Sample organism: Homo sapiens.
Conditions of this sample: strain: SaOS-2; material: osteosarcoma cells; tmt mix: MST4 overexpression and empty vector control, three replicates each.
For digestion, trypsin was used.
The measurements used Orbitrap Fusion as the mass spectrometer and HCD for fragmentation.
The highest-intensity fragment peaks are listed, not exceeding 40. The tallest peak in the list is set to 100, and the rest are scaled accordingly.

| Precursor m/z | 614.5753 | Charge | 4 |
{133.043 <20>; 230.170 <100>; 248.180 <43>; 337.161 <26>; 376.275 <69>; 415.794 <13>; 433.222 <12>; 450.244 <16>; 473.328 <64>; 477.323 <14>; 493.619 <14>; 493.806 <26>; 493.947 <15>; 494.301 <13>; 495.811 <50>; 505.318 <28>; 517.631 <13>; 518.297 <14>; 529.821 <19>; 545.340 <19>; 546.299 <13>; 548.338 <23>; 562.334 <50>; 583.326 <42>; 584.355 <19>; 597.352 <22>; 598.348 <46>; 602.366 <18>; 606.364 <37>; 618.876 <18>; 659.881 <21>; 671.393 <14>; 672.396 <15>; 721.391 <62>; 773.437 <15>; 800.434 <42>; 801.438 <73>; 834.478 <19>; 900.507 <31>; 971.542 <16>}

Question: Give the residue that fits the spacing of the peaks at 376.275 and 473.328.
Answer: They sit 97.053 apart, and that matches proline (P) (residue mass 97.053).

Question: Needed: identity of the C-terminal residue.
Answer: That is lysine (K).

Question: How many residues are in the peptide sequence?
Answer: Number of residues: 17.

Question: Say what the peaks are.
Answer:
- y1, 376.275
- y2, 473.328
- y3^2+, 415.794
- y4^2+, 495.811
- y5^2+, 545.340
- y6^2+, 602.366
- y7^2+, 659.881
- b3, 337.161
- b4, 450.244
- b4-NH3, 433.222
- b5-NH3, 546.299
- immonium C(cam), 133.043
- intact tag, 230.170

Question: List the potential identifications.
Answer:
* QAHILLDC[Carbamidomethyl]GEDNVC[Carbamidomethyl]K[TMT6plex]PK[TMT6plex] | firm, 99%

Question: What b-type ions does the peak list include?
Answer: b3 and b4.